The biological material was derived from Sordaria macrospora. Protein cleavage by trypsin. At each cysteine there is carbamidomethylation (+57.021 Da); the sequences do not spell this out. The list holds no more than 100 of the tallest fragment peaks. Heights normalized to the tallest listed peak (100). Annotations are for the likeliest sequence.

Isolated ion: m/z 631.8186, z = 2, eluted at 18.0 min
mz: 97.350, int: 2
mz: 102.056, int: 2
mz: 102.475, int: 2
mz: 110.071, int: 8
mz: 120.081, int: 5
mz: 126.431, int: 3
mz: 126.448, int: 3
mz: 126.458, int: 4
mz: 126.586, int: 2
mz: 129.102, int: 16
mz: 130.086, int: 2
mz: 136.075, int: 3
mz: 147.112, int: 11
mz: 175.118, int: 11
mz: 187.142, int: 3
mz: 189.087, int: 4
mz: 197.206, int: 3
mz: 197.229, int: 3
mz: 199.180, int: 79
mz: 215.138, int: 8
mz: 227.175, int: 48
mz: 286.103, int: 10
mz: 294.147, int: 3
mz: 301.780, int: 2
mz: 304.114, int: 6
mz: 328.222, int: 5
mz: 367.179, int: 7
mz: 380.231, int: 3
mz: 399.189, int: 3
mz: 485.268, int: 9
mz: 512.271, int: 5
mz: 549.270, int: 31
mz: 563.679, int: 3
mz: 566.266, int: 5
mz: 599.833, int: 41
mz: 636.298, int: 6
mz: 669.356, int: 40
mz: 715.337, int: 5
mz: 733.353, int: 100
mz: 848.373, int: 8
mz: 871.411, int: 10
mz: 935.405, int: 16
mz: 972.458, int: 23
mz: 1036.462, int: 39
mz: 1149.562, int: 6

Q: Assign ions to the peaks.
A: y1 = 147.11, y2 = 294.15, y5 = 549.27, y6 = 636.30, y7 = 733.35, y7(2+) = 367.18, y8 = 848.37, y9 = 935.41, y10 = 1036.46, b2 = 227.18, b3 = 328.22, y1-18 = 129.10, y1-17 = 130.09, y5-64 = 485.27, y7-64 = 669.36, y7-18 = 715.34, y9-64 = 871.41, y10-64 = 972.46, y11-18(2+) = 566.27, b5-18 = 512.27, a2 = 199.18, internal LT-28 = 187.14, internal TS = 189.09, internal LT = 215.14, internal TSD-18 = 286.10, internal TSD = 304.11

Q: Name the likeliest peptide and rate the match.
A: ILTSDPSPSAM(+15.99)K
P(correct): 99%
Other possibilities: none in contention